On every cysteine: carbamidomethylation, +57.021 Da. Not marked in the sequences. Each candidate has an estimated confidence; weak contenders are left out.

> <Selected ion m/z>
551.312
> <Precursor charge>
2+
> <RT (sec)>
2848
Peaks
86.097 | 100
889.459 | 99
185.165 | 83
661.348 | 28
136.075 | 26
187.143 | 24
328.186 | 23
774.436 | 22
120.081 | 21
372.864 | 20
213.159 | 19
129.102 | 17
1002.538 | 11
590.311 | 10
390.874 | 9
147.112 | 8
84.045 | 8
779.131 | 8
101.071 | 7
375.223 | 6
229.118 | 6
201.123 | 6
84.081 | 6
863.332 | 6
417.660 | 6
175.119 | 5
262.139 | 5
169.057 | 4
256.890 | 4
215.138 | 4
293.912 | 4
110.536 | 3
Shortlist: {"VIDLASQIDK": "99%"}
Bonds covered: 8 of 9 | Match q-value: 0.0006 | Measured neutral mass: 1100.609 Da | Order not fixed by the main ion series: S6-Q7
Annotation: 86.097 = Imm-L/I, 889.459 = y(8), 185.165 = a(2), 661.348 = y(6), 328.186 = b(3), 774.436 = y(7), 213.159 = b(2), 129.102 = y(1)-18, 1002.538 = y(9), 590.311 = y(5), 147.112 = y(1), 84.045 = Imm-Q-17, 101.071 = Imm-Q, 375.223 = y(3), 229.118 = int(ID), 201.123 = int(ID-28), 84.081 = Imm-K-17, 262.139 = y(2)

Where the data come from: Source organism: Paramecium tetraurelia. The peptides come from proteins digested with trypsin. What were the spectra measured on? timsTOF Pro 2.